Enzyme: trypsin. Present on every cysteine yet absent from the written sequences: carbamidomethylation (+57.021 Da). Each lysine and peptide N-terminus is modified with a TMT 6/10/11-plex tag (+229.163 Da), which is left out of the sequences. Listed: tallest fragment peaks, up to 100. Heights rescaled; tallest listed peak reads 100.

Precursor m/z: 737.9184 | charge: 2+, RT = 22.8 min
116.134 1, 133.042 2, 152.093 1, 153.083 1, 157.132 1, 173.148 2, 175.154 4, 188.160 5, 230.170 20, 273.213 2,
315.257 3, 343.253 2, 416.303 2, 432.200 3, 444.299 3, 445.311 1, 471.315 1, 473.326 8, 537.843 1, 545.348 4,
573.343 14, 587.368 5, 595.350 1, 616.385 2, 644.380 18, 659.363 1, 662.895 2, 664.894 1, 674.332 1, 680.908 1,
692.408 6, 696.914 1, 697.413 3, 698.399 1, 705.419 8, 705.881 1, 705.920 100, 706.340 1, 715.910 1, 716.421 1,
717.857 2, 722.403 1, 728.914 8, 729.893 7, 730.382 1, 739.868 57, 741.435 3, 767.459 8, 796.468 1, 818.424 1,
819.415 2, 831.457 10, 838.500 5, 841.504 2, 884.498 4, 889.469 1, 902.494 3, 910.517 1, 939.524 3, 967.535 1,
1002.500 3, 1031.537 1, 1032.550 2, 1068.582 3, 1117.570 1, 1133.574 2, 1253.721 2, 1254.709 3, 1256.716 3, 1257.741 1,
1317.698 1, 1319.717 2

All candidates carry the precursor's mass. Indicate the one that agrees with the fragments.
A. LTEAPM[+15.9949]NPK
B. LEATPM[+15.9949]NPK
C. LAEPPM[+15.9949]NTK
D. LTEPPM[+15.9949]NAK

Choice A (LTEAPM[+15.9949]NPK). Compare the matched b and y ions: 10 for A, 7 for B, 1 for C and 6 for D.

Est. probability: 99%
Peak identities:
p-CH4SO^2 705.920
whole tag 230.170
b4 644.380
b3 573.343
y5 831.457
y5-CH4SO 767.459
p-H2O^2 728.914
y2 473.326
y3 587.368
y6-CH4SO 838.500
a3 545.348
y6 902.494
b2 444.299
b5 741.435
a1 315.257
y8-CH4SO 1068.582
a2 416.303
b1 343.253
a4 616.385
y7-CH4SO 967.535
y7 1031.537